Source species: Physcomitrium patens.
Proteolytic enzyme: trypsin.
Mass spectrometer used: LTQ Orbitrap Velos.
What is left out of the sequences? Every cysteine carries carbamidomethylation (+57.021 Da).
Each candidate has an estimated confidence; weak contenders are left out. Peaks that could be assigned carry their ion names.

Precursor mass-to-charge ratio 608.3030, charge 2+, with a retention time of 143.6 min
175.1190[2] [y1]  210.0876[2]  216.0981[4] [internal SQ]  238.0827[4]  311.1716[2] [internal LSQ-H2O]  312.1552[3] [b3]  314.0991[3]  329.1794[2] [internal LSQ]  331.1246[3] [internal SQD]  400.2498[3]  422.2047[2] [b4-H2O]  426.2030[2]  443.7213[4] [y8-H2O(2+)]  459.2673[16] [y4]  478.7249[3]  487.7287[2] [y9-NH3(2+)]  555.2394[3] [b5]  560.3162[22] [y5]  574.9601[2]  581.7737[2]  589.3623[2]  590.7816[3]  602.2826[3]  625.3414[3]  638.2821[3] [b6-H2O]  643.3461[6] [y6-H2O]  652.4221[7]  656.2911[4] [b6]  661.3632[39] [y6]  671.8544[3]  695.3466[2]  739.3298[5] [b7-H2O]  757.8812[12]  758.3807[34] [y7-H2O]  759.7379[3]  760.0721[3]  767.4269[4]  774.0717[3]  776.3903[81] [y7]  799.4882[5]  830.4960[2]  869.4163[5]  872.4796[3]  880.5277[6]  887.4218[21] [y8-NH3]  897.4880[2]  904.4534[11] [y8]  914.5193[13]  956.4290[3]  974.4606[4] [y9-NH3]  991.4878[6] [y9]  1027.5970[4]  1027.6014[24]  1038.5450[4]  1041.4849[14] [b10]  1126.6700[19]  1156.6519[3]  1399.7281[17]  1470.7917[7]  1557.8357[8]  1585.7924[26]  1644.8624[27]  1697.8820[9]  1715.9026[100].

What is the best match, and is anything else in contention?
(pyro)-QLSQDTTGNIR
Confidence in the match: 99%